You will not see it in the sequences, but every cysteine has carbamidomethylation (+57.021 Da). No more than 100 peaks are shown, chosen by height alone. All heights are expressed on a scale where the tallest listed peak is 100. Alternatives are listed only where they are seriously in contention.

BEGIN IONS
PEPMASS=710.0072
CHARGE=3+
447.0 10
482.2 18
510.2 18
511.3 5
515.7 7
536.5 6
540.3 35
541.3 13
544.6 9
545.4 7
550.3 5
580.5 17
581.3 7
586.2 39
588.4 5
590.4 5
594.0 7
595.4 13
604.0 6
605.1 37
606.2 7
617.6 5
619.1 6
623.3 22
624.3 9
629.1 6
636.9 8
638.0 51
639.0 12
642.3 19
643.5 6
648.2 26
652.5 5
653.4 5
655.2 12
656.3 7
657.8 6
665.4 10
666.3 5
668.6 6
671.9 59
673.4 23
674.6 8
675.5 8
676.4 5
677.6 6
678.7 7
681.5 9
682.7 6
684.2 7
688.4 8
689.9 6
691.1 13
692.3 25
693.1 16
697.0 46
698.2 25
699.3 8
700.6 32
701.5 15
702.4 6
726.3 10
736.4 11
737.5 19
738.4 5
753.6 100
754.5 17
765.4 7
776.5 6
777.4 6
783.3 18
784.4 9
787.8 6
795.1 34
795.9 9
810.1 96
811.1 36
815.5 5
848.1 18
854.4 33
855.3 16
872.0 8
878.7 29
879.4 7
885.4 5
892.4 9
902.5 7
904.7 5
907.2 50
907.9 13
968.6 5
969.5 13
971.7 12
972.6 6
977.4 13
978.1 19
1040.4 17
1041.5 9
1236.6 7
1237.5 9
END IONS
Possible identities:
1. DAEGHIIRPVADAGADSYDR: 99%
Backbone bonds with an ion: 16 of 19; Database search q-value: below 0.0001; Precursor neutral mass: 2127.000 Da; Order taken from the database: P9-V10, S17-D19
Fragment annotation: b8²⁺ = 447.0, a5 = 482.2, b5 = 510.2, b5 iso1 = 511.3, y4 = 540.3, y4 iso1 = 541.3, b11²⁺ = 580.5, y16³⁺ = 586.2, y17³⁺ = 605.1, b6 = 623.3, b6 iso1 = 624.3, b12²⁺ = 638.0, y5 = 655.2, y19³⁺ = 671.9, b13²⁺ = 673.4, y13²⁺ = 697.0, y6 = 726.3, b7 = 736.4, b15²⁺ = 737.5, y14²⁺ = 753.6, y7-H2O = 765.4, y7 = 783.3, y7 iso1 = 784.4, b16²⁺ = 795.1, y15²⁺ = 810.1, y8 = 854.4, y8 iso1 = 855.3, y16²⁺ = 878.7, y17²⁺ = 907.2, y9 = 969.5, y18²⁺ = 971.7, b19²⁺ = 977.4, y10 = 1040.4, y10 iso1 = 1041.5, y12 = 1236.6

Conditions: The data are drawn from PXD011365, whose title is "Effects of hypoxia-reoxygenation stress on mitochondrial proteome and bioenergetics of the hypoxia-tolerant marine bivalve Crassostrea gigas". The sample comes from Magallana gigas. The sample: material: gill mitochondria; extract: phosphoprotein-enriched mitochondrial proteins. Proteolytic enzyme: trypsin. Expect fragment mass errors of up to 0.5 m/z.